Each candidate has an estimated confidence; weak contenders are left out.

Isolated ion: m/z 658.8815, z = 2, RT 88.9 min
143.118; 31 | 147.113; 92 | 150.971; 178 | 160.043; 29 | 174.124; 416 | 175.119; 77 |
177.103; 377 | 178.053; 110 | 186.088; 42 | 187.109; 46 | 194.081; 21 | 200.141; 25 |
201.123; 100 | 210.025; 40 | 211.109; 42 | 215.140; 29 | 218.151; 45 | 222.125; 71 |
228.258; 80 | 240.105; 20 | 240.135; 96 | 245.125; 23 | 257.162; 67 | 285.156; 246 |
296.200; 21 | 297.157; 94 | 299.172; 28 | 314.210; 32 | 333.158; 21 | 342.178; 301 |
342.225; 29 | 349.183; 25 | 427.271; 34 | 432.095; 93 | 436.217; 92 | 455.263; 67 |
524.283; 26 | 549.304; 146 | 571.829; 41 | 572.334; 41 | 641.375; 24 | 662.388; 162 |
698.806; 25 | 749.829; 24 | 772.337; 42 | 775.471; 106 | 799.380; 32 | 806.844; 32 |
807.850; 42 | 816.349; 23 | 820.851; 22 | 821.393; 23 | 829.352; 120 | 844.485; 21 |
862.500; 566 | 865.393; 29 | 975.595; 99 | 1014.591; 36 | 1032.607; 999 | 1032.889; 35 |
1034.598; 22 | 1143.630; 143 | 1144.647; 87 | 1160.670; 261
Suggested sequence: (cam)-VQGISLILSSSR (confidence 85%); else another sequence or form (confidence 15%)
Modifications: carbamidomethylation on the N-terminus
Formula: C56H101N17O19
Cleavages seen: 10 of 11
Order not fixed by the main ion series: none
Peaks accounted for:
y1 175.119
int QG 186.088
int IS 201.123
y2-NH3 245.125
a2 257.162
b2 285.156
int ISL-H2O 296.200
int QGI 299.172
int ISL 314.210
b3 342.178
y3 349.183
a4 427.271
y4 436.217
b4 455.263
b5-H2O 524.283
y5 549.304
y11-H2O^2 571.829
y11-H2O^2 M+1 572.334
y6 662.388
y7 775.471
y8-H2O 844.485
y8 862.500
y9 975.595
y10-H2O 1014.591
y10 1032.607
y11-NH3 1143.630
y11 1160.670

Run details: The sample originates from Temnothorax nylanderi. Enzyme used for proteolysis: trypsin. Acquisition details: instrument Q Exactive HF, fragmentation HCD.